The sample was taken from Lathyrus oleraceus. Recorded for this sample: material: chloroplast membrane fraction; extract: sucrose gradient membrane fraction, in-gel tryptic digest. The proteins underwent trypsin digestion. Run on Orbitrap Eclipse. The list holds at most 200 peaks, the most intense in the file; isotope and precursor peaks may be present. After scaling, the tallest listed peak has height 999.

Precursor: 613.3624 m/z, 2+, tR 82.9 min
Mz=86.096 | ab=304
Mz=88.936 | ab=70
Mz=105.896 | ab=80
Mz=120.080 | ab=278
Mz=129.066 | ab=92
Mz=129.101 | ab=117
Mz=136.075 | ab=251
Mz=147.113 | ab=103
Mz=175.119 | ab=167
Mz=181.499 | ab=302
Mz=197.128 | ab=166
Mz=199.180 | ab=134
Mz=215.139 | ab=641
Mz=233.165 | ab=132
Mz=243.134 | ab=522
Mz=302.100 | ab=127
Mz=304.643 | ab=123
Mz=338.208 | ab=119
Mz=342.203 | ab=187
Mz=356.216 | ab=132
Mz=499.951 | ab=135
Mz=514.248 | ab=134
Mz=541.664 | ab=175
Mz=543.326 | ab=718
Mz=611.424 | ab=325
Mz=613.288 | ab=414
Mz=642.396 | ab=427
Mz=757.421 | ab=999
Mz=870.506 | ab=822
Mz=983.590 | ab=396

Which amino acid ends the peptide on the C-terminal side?
Residue: arginine (R).

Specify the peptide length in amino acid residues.
Number of residues: 11.

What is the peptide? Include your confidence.
EIIIDVPLASR
Probability: 0.99

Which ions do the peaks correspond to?
86.096 [L/I immonium]; 175.119 [y1]; 197.128 [internal VP]; 215.139 [a2]; 243.134 [b2]; 338.208 [b3-H2O]; 342.203 [internal IID]; 356.216 [b3]; 543.326 [y5]; 642.396 [y6]; 757.421 [y7]; 870.506 [y8]; 983.590 [y9]

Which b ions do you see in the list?
b2 and b3.

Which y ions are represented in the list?
y1, y5, y6, y7, y8 and y9.

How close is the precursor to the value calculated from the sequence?
The theoretical value, m/z 613.3612, yields a relative error of +2.0 ppm.